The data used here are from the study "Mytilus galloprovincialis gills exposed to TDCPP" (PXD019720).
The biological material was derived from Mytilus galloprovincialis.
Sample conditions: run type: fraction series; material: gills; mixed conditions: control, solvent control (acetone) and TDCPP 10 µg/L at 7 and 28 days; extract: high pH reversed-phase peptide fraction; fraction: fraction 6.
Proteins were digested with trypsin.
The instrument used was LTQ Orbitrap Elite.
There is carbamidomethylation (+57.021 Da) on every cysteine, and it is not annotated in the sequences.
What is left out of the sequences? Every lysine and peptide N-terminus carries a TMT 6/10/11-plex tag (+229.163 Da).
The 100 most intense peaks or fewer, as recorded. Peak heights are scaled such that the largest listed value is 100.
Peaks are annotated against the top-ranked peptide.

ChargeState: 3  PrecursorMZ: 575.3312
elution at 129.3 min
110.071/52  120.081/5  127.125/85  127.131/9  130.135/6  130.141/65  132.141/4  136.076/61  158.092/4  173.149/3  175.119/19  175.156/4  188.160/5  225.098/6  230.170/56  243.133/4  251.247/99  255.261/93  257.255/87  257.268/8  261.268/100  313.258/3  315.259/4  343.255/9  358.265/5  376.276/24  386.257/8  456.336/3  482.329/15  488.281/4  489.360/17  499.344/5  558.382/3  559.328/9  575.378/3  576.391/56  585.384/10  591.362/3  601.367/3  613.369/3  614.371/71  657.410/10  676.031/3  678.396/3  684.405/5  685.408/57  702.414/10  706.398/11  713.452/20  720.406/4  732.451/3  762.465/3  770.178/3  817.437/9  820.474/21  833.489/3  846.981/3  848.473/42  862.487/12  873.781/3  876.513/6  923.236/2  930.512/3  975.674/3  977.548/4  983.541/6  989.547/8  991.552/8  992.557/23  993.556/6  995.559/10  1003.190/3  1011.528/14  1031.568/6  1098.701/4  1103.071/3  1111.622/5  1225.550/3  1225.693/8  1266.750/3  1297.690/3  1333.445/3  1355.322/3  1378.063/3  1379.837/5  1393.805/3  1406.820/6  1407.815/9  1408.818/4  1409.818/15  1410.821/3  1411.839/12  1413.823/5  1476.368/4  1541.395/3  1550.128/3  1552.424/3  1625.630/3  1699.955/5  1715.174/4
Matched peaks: 127.13 is reporter ion; 614.37 is b4; 130.14 is reporter ion; 136.08 is immonium Y; 685.41 is b5; 230.17 is whole tag; 110.07 is immonium H; 848.47 is b6; 376.28 is y1; 820.47 is a6; 713.45 is y4; 489.36 is y2; 1011.53 is b7; 862.49 is precursor^2; 657.41 is a5; 127.13 is reporter ion; 386.26 is b2; 130.14 is reporter ion; 983.54 is a7; 876.51 is y5; 499.34 is b3; 358.27 is a2; 558.38 is y3-18
Peptide: GVLDAYYHSLK [secure]
Modified residues: only the fixed ones
Elemental formula: C75[13C]8H128N16[15N]2O21
Calculated mass: 1722.9711 Da
Precursor error: +0.4 ppm
Matched intensity: 44%
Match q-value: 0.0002
Source protein: C2 domain-containing protein (MGAL_10B032472, A0A8B6EX76)
Species: Mytilus galloprovincialis
Observed mass: 1722.972 Da
Residues the ladder does not order: G1-V2, H8-S9
Probable second peptide in the scan: LLEFAADKK, 3+, precursor 574.70. Ions: 456.34 is b2; 585.38 is b3; 732.45 is b4; 989.55 is b7; 1266.75 is y7; 1379.84 is y8